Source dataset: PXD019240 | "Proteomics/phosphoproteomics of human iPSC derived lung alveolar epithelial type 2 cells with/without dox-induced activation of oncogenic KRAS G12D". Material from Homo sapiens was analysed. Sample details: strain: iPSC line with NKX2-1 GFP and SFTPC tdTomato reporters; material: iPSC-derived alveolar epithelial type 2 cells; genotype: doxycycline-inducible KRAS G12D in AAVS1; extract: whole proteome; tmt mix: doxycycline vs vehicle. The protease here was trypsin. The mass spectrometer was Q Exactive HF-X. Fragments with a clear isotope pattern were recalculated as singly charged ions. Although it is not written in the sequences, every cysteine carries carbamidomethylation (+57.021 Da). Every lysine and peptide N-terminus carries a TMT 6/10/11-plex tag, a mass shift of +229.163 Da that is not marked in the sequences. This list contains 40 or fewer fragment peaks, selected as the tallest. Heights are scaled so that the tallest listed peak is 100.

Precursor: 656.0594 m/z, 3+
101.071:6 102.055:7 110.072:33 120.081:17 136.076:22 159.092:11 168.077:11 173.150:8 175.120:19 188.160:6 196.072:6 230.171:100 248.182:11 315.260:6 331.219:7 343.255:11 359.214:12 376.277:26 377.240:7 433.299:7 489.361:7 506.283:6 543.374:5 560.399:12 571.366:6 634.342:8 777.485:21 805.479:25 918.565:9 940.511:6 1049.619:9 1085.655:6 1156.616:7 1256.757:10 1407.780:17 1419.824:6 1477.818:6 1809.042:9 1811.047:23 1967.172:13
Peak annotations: 376.277 y1 +K | 489.361 y2 +I | 560.399 y3 +A | 359.214 b1 +E | 1049.619 b4 +WFK | 1477.818 b8 | 543.374 y3-17 | 331.219 a1 | 102.055 imm E | 120.081 imm F | 159.092 imm W | 230.171 intact tag
Peptide matches:
- EWFKIEDAIK (prob. 98%)
Modifications: only the fixed ones
Molecular formula: C85[13C]12H151N16[15N]3O23
Precursor mass error: +1.0 ppm
Explained intensity: 40%
Bond coverage: 5 of 9
Source protein: Diphosphoinositol polyphosphate phosphohydrolase 1 (NUDT3, O95989)
Stretches of unproven order: W2-K4, I5-D7